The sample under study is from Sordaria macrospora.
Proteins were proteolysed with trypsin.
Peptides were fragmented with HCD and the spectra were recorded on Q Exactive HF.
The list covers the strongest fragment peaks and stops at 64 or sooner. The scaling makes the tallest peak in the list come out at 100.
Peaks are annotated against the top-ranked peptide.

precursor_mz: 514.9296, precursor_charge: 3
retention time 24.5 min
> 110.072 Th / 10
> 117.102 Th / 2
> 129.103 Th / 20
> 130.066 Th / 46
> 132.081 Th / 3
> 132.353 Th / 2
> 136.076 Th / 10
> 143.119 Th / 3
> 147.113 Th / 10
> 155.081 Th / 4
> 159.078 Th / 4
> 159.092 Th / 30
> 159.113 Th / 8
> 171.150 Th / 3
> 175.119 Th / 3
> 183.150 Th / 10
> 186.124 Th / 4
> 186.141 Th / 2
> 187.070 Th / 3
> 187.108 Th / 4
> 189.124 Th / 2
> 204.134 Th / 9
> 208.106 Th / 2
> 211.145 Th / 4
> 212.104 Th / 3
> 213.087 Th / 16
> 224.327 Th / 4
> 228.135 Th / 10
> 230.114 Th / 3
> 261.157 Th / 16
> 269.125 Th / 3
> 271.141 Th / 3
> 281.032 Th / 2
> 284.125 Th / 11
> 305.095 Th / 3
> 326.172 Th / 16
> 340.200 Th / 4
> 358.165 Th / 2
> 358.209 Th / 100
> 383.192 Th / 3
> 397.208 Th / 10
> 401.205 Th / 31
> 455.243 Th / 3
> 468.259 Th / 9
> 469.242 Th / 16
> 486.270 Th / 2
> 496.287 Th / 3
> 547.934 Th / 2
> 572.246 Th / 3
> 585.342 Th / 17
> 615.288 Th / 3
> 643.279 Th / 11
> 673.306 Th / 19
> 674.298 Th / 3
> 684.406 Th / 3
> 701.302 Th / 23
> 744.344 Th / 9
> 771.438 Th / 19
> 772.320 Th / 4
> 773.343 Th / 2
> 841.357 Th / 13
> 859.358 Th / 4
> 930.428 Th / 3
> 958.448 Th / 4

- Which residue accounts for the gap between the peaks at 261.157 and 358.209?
  Peak-to-peak difference 97.052; matches proline (P), residue mass 97.053.

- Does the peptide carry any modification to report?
  No reportable modification.

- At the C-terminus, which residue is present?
  K (lysine).

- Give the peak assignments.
  y1+ +K	147.113
y2+ +G	204.134
y3+ +G	261.157
y4+ +P	358.209
y5+ +Q	486.270
y6+ +V	585.342
y7+ +V	684.406
y8+ +S	771.438
b5+	701.302
b8+ +ASV	958.448
y1-H2O+	129.103
y2-H2O+	186.124
y2-NH3+	187.108
y4-H2O+	340.200
y5-NH3+	469.242
b2-NH3+	269.125
b7-H2O+	841.357
a5+	673.306
int(PG)	155.081
int(AS)	159.078
int(PGG)	212.104
int(VQ)	228.135
imm. W	159.092

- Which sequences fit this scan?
  ERDNWASVVQPGGK - 99%

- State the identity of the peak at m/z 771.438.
  What appears at m/z 771.438 is y8+, namely the last 8 residues (SVVQPGGK), charge 1+.

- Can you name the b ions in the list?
  b5 and b8.

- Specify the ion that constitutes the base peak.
  Peak m/z 358.209 -> y4+: the last 4 residues (PGGK), charge 1+.

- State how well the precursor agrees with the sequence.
  The theoretical value, m/z 514.9268, yields a relative error of +5.4 ppm.